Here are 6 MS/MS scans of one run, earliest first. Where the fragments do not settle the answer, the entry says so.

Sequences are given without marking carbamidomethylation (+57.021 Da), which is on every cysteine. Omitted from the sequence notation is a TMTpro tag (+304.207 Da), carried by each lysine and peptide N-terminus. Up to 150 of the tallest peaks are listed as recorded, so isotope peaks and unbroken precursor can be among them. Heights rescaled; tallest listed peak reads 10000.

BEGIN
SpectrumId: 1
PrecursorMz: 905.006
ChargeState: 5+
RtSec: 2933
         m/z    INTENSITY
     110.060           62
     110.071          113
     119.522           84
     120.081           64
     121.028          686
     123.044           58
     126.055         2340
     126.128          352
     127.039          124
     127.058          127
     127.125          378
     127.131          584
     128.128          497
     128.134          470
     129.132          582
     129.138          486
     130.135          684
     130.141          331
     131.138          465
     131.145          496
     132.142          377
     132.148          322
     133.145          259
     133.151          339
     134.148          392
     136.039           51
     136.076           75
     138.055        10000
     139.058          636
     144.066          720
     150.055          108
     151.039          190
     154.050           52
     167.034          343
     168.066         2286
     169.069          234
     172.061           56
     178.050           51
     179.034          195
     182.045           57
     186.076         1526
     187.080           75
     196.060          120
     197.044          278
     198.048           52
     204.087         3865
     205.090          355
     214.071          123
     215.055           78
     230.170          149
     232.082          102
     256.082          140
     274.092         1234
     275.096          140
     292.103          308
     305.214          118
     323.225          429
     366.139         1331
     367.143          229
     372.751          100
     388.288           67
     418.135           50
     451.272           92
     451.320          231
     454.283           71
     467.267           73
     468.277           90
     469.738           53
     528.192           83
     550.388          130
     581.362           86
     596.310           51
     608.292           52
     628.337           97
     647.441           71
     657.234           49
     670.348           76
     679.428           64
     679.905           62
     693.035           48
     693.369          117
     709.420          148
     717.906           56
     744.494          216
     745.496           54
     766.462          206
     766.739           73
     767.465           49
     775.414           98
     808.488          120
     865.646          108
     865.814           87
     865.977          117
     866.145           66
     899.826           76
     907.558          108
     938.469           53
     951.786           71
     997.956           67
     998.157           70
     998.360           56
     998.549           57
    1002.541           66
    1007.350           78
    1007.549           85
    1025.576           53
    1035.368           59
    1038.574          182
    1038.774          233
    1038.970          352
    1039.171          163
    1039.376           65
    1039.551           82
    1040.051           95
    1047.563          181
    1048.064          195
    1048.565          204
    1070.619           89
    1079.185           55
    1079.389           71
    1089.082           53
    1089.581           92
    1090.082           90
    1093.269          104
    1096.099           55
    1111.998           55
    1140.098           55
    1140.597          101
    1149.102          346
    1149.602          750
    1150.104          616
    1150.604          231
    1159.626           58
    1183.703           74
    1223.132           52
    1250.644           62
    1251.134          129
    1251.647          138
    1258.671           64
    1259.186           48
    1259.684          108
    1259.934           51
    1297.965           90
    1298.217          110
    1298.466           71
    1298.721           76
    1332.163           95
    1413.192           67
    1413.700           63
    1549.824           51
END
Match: EGHFYYNISEVK carrying about 2426 Da of N-glycan of unsettled composition, taking the precursor as the M+1 isotope peak
Certainty: 90%
Could also be: none
Observed mass: 4519.994 Da
Ion assignments: 110.071 [Imm-H], 126.128 [reporter], 127.125 [reporter], 127.131 [reporter], 128.128 [reporter], 128.134 [reporter], 129.132 [reporter], 129.138 [reporter], 130.135 [reporter], 130.141 [reporter], 131.138 [reporter], 131.145 [reporter], 132.142 [reporter], 132.148 [reporter], 133.145 [reporter], 133.151 [reporter], 134.148 [reporter], 138.055 [HexNAc fragment], 139.058 [HexNAc fragment isotope], 144.066 [HexNAc fragment], 168.066 [HexNAc-2H2O], 169.069 [HexNAc-2H2O isotope], 186.076 [HexNAc-H2O], 187.080 [HexNAc-H2O isotope], 204.087 [HexNAc], 205.090 [HexNAc isotope], 305.214 [intact tag], 366.139 [HexHexNAc], 367.143 [HexHexNAc isotope], 451.320 [y1], 550.388 [y2], 766.462 [y4], 767.465 [y4 isotope], 1047.563 [Y0++], 1048.064 [Y0++ isotope], 1048.565 [Y0++ 2nd isotope], 1149.102 [Y1++], 1149.602 [Y1++ isotope], 1150.104 [Y1++ 2nd isotope], 1150.604 [Y1++ 3rd isotope]

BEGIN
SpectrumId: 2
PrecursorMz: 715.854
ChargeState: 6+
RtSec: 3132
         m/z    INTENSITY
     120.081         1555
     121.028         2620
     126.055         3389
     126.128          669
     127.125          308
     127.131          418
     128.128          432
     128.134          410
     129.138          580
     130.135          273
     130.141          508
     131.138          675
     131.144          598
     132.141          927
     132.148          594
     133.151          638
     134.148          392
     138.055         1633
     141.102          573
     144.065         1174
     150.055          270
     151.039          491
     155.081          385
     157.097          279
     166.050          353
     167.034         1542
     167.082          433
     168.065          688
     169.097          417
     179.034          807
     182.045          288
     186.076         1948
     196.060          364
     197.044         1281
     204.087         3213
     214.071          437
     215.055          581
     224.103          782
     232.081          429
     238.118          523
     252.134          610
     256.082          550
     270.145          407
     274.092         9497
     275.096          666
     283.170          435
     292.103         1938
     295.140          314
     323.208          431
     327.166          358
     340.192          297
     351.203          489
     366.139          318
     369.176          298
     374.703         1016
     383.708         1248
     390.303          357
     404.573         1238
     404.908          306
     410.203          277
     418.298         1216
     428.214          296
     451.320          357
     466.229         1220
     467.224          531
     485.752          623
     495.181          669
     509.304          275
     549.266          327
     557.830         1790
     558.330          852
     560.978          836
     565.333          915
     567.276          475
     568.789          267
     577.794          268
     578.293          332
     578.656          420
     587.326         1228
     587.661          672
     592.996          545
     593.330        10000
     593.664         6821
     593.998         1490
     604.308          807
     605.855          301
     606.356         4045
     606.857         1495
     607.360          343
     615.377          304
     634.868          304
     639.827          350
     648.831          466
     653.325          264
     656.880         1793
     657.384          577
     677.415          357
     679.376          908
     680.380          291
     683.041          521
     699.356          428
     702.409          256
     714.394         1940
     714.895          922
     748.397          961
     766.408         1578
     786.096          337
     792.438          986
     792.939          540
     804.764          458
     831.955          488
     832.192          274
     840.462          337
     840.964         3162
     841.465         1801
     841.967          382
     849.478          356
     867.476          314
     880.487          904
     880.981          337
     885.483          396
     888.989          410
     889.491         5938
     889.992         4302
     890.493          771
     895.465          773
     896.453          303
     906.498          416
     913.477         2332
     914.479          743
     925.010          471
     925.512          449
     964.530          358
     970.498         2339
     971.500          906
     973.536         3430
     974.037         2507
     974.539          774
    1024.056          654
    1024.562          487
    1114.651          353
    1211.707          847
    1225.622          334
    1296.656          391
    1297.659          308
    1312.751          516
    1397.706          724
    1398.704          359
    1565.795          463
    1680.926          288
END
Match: none found
Observed mass: 4289.080 Da

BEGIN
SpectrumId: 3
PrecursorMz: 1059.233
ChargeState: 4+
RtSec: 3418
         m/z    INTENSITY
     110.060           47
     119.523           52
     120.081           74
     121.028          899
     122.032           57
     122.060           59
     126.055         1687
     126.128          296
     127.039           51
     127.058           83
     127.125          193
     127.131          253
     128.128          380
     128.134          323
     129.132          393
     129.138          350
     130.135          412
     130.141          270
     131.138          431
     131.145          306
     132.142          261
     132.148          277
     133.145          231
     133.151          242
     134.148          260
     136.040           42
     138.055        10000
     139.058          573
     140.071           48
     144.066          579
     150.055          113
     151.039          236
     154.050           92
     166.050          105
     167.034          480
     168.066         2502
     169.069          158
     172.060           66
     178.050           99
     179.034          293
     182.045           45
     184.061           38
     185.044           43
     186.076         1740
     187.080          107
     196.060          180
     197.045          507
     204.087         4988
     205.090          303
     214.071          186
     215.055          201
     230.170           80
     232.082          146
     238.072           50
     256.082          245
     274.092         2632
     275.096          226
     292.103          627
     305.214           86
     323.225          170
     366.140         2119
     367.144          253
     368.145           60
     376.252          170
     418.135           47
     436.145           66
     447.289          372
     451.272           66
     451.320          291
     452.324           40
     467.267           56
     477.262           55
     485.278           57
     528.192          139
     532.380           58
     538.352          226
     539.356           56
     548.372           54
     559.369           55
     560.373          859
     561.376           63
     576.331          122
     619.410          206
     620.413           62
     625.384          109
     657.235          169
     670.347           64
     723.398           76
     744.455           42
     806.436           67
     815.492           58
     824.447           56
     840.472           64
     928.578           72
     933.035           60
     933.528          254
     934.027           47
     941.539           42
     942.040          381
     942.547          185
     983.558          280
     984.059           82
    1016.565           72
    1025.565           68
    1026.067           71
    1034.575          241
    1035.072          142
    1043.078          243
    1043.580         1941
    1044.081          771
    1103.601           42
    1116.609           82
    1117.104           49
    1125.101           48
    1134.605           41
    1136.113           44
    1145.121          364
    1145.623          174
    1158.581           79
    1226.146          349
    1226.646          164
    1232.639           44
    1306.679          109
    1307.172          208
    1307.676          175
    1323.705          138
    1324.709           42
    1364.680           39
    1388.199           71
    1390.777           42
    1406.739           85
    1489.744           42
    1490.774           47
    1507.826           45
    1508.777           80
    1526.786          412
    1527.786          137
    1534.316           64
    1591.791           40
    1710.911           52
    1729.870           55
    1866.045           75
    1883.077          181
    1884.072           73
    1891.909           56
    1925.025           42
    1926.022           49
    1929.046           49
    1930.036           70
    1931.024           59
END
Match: AAIPSALDTNSSK carrying about 2351 Da of N-glycan of unsettled composition
Certainty: 90%
Could also be: none
Observed mass: 4232.903 Da
Ion assignments: 126.128 [reporter], 127.125 [reporter], 127.131 [reporter], 128.128 [reporter], 128.134 [reporter], 129.132 [reporter], 129.138 [reporter], 130.135 [reporter], 130.141 [reporter], 131.138 [reporter], 131.145 [reporter], 132.142 [reporter], 132.148 [reporter], 133.145 [reporter], 133.151 [reporter], 134.148 [reporter], 138.055 [HexNAc fragment], 139.058 [HexNAc fragment isotope], 144.066 [HexNAc fragment], 168.066 [HexNAc-2H2O], 169.069 [HexNAc-2H2O isotope], 186.076 [HexNAc-H2O], 187.080 [HexNAc-H2O isotope], 204.087 [HexNAc], 205.090 [HexNAc isotope], 305.214 [intact tag], 366.140 [HexHexNAc], 367.144 [HexHexNAc isotope], 368.145 [HexHexNAc 2nd isotope], 376.252 [b1], 447.289 [b2], 451.320 [y1], 452.324 [y1 isotope], 528.192 [Hex2HexNAc], 538.352 [y2], 539.356 [y2 isotope], 560.373 [b3], 561.376 [b3 isotope], 625.384 [y3], 942.040 [Y0++], 942.547 [Y0++ isotope], 1043.580 [Y1++], 1044.081 [Y1++ isotope], 1145.121 [Y2++], 1145.623 [Y2++ isotope], 1226.146 [Y3++], 1226.646 [Y3++ isotope], 1306.679 [y10-NH3], 1307.172 [Y4++], 1307.676 [Y4++ isotope], 1323.705 [y10], 1324.709 [y10 isotope], 1883.077 [Y0], 1884.072 [Y0 isotope]

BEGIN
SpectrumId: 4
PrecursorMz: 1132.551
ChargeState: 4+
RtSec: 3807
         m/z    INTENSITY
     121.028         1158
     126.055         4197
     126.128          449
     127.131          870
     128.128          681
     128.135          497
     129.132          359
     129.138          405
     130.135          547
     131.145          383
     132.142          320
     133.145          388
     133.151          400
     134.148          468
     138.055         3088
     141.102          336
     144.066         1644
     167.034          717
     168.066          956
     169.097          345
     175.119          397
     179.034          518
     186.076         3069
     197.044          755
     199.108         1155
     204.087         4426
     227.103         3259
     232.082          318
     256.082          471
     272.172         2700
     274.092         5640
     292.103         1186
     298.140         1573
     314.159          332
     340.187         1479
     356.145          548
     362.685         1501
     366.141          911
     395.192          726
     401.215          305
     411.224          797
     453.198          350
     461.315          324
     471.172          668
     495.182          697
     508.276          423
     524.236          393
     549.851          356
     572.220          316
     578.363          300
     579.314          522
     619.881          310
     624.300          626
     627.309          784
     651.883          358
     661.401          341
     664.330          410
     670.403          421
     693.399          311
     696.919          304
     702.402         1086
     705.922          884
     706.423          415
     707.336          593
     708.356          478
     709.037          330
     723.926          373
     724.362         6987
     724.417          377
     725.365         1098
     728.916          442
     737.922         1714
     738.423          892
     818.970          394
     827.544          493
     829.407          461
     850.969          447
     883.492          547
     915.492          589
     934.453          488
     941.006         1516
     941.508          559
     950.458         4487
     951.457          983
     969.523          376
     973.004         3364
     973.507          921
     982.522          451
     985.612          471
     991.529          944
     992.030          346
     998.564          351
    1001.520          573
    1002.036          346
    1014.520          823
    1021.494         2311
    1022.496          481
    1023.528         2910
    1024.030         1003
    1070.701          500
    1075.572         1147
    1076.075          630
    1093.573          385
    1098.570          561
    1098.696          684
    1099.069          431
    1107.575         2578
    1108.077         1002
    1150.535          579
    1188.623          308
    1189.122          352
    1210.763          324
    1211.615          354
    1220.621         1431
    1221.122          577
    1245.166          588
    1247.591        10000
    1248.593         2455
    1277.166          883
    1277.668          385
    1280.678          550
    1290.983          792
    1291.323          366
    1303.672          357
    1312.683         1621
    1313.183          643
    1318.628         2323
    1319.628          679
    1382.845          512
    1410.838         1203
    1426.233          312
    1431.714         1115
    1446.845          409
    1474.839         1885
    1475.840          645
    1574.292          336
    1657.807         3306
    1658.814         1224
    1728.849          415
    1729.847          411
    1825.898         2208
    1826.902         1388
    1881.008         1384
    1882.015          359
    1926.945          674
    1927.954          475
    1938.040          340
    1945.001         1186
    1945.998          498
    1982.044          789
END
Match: RLGPVSALGM[Oxidation]TAPEEDTPAPELAPEAPEPPEEPR plus O-linked sugar of composition HexNAc1Hex1NeuAc1 (+656.228 Da), site not determined
Certainty: 90%
Could also be: none
Observed mass: 4526.175 Da
Ion assignments: 126.128 [reporter], 127.131 [reporter], 128.128 [reporter], 128.135 [reporter], 129.132 [reporter], 129.138 [reporter], 130.135 [reporter], 131.145 [reporter], 132.142 [reporter], 133.145 [reporter], 133.151 [reporter], 134.148 [reporter], 138.055 [HexNAc fragment], 141.102 [internal-AP-CO], 144.066 [HexNAc fragment], 168.066 [HexNAc-2H2O], 169.097 [internal-AP], 175.119 [y1], 186.076 [HexNAc-H2O], 199.108 [internal-TP], 204.087 [HexNAc], 227.103 [internal-PE], 272.172 [y2], 274.092 [NeuAc-H2O], 292.103 [NeuAc], 298.140 [internal-APE], 314.159 [y5++], 340.187 [internal-PEL], 356.145 [internal-PEE], 362.685 [y6++], 366.141 [HexHexNAc], 395.192 [internal-PAPE], 411.224 [internal-APEL], 453.198 [internal-EPPE], 471.172 [internal-PEED], 508.276 [internal-PAPEL], 524.236 [internal-PEAPE], 549.851 [b8++], 572.220 [internal-PEEDT], 579.314 [internal-PAPELA], 624.300 [y11++], 627.309 [y5], 651.883 [b10++], 702.402 [b11++], 707.336 [y6-NH3], 724.362 [y6], 725.365 [y6 isotope], 728.916 [b12-H2O++], 737.922 [b12++], 738.423 [b12++ isotope], 827.544 [b5], 829.407 [y15++], 850.969 [b14++], 915.492 [b15++], 950.458 [y8], 951.457 [y8 isotope], 973.004 [b16++], 973.507 [b16++ isotope], 985.612 [b7], 1014.520 [b17-H2O++], 1021.494 [y9], 1022.496 [y9 isotope], 1023.528 [b17++], 1024.030 [b17++ isotope], 1070.701 [a8], 1098.570 [b19-H2O++], 1098.696 [b8], 1099.069 [b19-H2O++ isotope], 1107.575 [b19++], 1108.077 [b19++ isotope], 1150.535 [y10], 1211.615 [b21-H2O++], 1220.621 [b21++], 1221.122 [b21++ isotope], 1247.591 [y11], 1248.593 [y11 isotope], 1277.166 [b22++], 1277.668 [b22++ isotope], 1290.983 [Y0+++], 1291.323 [Y0+++ isotope], 1303.672 [b23-H2O++], 1312.683 [b23++], 1313.183 [b23++ isotope], 1318.628 [y12], 1319.628 [y12 isotope], 1410.838 [b12-CH4SO], 1431.714 [y13], 1446.845 [a12], 1474.839 [b12], 1475.840 [b12 isotope], 1574.292 [b28++], 1657.807 [y15], 1658.814 [y15 isotope], 1728.849 [y16], 1729.847 [y16 isotope], 1825.898 [y17], 1826.902 [y17 isotope], 1881.008 [b16-CH4SO], 1882.015 [b16-CH4SO isotope], 1926.945 [y18], 1927.954 [y18 isotope], 1945.001 [b16], 1945.998 [b16 isotope], 1982.044 [b17-CH4SO]

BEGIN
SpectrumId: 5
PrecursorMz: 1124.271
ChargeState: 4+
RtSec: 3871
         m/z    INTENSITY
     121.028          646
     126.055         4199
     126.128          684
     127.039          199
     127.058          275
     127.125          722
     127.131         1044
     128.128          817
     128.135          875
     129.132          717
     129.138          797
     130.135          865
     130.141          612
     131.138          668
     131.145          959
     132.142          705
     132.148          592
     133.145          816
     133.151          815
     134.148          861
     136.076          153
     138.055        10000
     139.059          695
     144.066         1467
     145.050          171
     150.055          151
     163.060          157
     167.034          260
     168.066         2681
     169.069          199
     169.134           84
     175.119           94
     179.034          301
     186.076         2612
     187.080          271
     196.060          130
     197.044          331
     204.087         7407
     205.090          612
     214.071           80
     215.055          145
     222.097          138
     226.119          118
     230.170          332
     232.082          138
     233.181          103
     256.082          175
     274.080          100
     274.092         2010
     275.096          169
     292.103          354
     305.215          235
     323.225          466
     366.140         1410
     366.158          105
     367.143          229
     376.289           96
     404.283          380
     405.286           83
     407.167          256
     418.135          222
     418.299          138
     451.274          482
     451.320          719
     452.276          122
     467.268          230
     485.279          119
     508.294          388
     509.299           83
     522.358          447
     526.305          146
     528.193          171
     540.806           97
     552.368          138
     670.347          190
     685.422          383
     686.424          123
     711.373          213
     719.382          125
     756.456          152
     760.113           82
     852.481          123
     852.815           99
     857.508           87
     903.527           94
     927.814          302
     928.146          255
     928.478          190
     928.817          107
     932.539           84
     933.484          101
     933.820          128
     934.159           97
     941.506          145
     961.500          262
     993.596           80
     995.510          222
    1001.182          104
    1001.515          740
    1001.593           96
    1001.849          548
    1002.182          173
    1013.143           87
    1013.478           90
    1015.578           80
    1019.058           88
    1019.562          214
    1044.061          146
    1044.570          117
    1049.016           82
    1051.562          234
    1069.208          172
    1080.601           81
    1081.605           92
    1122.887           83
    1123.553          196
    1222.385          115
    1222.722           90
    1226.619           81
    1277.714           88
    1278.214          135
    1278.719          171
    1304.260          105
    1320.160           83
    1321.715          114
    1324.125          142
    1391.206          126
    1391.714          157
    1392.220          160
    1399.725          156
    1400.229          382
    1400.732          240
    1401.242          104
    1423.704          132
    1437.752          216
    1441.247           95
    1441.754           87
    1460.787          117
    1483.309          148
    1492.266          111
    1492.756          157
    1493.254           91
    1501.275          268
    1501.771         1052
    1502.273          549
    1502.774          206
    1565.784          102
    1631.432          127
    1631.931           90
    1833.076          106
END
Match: YELRVDLEDFENNTAYAK with an N-glycan of about 1696 Da, composition not settled
Certainty: 90%
Could also be: none
Observed mass: 4493.055 Da
Ion assignments: 126.128 [reporter], 127.125 [reporter], 127.131 [reporter], 128.128 [reporter], 128.135 [reporter], 129.132 [reporter], 129.138 [reporter], 130.135 [reporter], 130.141 [reporter], 131.138 [reporter], 131.145 [reporter], 132.142 [reporter], 132.148 [reporter], 133.145 [reporter], 133.151 [reporter], 134.148 [reporter], 136.076 [Imm-Y], 138.055 [HexNAc fragment], 139.059 [HexNAc fragment isotope], 144.066 [HexNAc fragment], 168.066 [HexNAc-2H2O], 169.069 [HexNAc-2H2O isotope], 186.076 [HexNAc-H2O], 187.080 [HexNAc-H2O isotope], 204.087 [HexNAc], 205.090 [HexNAc isotope], 305.215 [intact tag], 366.140 [HexHexNAc], 367.143 [HexHexNAc isotope], 451.320 [y1], 522.358 [y2], 528.193 [Hex2HexNAc], 685.422 [y3], 686.424 [y3 isotope], 719.382 [b9++], 756.456 [y4], 933.484 [Y0+++], 933.820 [Y0+++ isotope], 934.159 [Y0+++ 2nd isotope], 1001.182 [Y1+++], 1399.725 [Y0++], 1400.229 [Y0++ isotope], 1400.732 [Y0++ 2nd isotope], 1401.242 [Y0++ 3rd isotope], 1437.752 [b9], 1501.275 [Y1++]

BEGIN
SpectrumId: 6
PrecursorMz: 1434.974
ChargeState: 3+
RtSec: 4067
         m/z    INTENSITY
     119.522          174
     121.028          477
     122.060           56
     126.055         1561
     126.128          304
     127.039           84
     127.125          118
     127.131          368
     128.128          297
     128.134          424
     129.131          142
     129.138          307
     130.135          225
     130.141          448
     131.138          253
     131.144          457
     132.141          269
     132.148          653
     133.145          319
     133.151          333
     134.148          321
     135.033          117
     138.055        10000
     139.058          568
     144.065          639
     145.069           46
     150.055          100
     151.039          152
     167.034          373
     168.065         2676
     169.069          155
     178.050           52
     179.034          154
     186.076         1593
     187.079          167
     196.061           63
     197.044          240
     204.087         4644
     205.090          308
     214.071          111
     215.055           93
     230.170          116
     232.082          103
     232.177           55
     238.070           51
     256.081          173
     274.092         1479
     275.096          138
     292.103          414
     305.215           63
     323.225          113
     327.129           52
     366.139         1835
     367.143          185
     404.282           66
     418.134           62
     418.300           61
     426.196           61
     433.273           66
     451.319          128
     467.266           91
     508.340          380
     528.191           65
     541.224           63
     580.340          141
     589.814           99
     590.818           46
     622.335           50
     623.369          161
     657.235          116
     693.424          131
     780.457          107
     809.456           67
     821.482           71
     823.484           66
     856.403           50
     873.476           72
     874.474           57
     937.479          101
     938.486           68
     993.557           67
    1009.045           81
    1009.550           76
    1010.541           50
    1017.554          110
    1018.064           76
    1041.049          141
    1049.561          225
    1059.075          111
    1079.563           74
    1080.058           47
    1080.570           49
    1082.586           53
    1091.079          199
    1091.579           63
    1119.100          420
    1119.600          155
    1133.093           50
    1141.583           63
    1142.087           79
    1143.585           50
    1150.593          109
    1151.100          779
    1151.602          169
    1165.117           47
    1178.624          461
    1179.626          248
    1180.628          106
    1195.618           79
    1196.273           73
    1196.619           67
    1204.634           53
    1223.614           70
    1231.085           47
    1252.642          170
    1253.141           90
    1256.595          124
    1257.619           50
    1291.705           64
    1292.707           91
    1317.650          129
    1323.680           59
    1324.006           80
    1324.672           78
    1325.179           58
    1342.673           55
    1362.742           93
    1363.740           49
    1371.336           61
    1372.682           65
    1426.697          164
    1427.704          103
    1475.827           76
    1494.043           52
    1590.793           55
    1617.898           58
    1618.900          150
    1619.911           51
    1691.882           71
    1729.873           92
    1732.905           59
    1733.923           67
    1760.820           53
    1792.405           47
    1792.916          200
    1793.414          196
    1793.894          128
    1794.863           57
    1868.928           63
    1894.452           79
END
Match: GAFISN[Glycan:HexNAc4Hex5NeuAc2]FSM[Oxidation]TVDGK
Certainty: 90%
Could also be: none
Modified residues: an N-glycan of composition HexNAc4Hex5NeuAc2 on N6 and oxidation on M9
Calculated monoisotopic mass: 4301.8786 Da
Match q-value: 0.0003
Protein match: Inter-alpha-trypsin inhibitor heavy chain H2 (ITIH2, P19823)
Residues: 113-126
Observed mass: 4301.900 Da
Ion assignments: 126.128 [reporter], 127.125 [reporter], 127.131 [reporter], 128.128 [reporter], 128.134 [reporter], 129.131 [reporter], 129.138 [reporter], 130.135 [reporter], 130.141 [reporter], 131.138 [reporter], 131.144 [reporter], 132.141 [reporter], 132.148 [reporter], 133.145 [reporter], 133.151 [reporter], 134.148 [reporter], 138.055 [HexNAc fragment], 139.058 [HexNAc fragment isotope], 144.065 [HexNAc fragment], 145.069 [HexNAc fragment isotope], 168.065 [HexNAc-2H2O], 169.069 [HexNAc-2H2O isotope], 186.076 [HexNAc-H2O], 187.079 [HexNAc-H2O isotope], 204.087 [HexNAc], 205.090 [HexNAc isotope], 274.092 [NeuAc-H2O], 275.096 [NeuAc-H2O isotope], 292.103 [NeuAc], 305.215 [intact tag], 366.139 [HexHexNAc], 367.143 [HexHexNAc isotope], 451.319 [y1], 508.340 [y2], 580.340 [b3], 623.369 [y3], 657.235 [HexHexNAcNeuAc], 693.424 [b4], 780.457 [b5], 993.557 [y7-CH4SO], 1049.561 [Y0++], 1151.100 [Y1++], 1151.602 [Y1++ isotope], 1252.642 [Y2++], 1253.141 [Y2++ isotope]

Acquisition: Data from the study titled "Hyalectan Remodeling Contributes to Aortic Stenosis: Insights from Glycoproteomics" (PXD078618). The biological material was derived from Homo sapiens. Glycoproteomic profiling of human aortic valve leaflets to study extracellular matrix and proteoglycan (hyalectan) remodeling in calcific aortic valve disease. Control valves from transplant donors were compared with noncalcified and calcified regions of diseased valves, multiplexed by TMTpro labelling with a pooled reference channel. The sample: material: aortic valve leaflet; extract: guanidine HCl extract, glycopeptide enriched (HILIC-Z); multiplexed groups: control valve, noncalcified and calcified regions of diseased valve, pooled reference. The peptides come from proteins digested with trypsin. Instrument and fragmentation method: Orbitrap Ascend, HCD.